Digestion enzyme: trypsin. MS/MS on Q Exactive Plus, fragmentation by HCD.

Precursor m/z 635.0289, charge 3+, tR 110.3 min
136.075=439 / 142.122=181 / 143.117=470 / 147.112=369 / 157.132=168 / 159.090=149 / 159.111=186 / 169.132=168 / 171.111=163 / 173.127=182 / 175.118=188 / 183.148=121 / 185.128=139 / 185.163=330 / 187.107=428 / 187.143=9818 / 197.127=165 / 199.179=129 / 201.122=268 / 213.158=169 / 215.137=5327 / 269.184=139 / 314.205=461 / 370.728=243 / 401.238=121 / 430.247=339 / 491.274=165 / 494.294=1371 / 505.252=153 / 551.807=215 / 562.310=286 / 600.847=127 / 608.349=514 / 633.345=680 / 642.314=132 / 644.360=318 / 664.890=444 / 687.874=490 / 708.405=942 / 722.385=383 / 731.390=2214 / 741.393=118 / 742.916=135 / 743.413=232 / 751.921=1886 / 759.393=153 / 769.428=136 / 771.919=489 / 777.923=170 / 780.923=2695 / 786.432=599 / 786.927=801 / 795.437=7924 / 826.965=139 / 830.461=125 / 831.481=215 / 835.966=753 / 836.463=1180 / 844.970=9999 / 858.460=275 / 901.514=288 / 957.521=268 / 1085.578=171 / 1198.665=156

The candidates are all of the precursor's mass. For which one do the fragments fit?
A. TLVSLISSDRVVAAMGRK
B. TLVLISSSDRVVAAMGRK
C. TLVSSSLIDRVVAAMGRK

C
Counting the matched b and y ions gives 14 for A, 12 for B and 17 for C.

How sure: very high
Labelled peaks:
- int VA-CO, 143.117
- y1, 147.112
- int VS-CO, 159.111
- int VA, 171.111
- int SL-CO, 173.127
- int LV-CO, 185.163
- int VS, 187.107
- a2, 187.143
- b2-H2O, 197.127
- int SL, 201.122
- int LV, 213.158
- b2, 215.137
- b3, 314.205
- b4, 401.238
- y4, 491.274
- y9²⁺, 494.294
- y10²⁺, 551.807
- y5, 562.310
- y11²⁺, 608.349
- y6, 633.345
- y12²⁺, 664.890
- y13²⁺, 708.405
- y14-H2O²⁺, 742.916
- y14-NH3²⁺, 743.413
- y14²⁺, 751.921
- y15-H2O²⁺, 786.432
- y15-NH3²⁺, 786.927
- y15²⁺, 795.437
- y8, 831.481
- y16-H2O²⁺, 835.966
- y16-NH3²⁺, 836.463
- y16²⁺, 844.970
- y17²⁺, 901.514
- y10-NH3, 1085.578
- y11-NH3, 1198.665